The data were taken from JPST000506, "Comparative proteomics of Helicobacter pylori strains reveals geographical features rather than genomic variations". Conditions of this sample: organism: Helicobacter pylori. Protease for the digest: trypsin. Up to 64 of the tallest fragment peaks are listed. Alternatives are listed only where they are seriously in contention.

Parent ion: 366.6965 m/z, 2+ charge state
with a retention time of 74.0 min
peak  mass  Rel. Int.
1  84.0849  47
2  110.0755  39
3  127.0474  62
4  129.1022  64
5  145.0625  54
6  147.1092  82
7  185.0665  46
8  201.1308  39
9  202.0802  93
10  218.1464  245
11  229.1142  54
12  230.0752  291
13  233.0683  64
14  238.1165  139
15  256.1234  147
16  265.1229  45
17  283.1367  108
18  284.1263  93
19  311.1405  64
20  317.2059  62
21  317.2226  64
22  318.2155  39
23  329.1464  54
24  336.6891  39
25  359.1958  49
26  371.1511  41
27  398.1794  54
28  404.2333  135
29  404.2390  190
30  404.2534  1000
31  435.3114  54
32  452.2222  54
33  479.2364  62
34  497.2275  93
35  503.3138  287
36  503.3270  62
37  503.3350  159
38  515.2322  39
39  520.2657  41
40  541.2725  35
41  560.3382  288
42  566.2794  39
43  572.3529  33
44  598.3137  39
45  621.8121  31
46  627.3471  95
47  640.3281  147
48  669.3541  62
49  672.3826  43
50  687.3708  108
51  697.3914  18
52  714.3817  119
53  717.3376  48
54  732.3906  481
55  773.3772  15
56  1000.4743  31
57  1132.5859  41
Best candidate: [Carbamidomethyl]-DGVSVAK - fair / D[Carbamidomethyl]GVSVAK - speculative
These differ only in where the modification sits.
Organism: Helicobacter pylori; Measured neutral mass: 731.378 Da
Annotation (top candidate): 147.1092 is y1; 218.1464 is y2; 317.2226 is y3; 404.2534 is y4; 503.3138 is y5; 560.3382 is y6; 230.0752 is b2; 329.1464 is b3; 515.2322 is b5; 129.1022 is y1-18; 201.1308 is y2-17; 311.1405 is b3-18; 398.1794 is b4-18; 497.2275 is b5-18; 145.0625 is a1; 202.0802 is a2; 732.3906 is precursor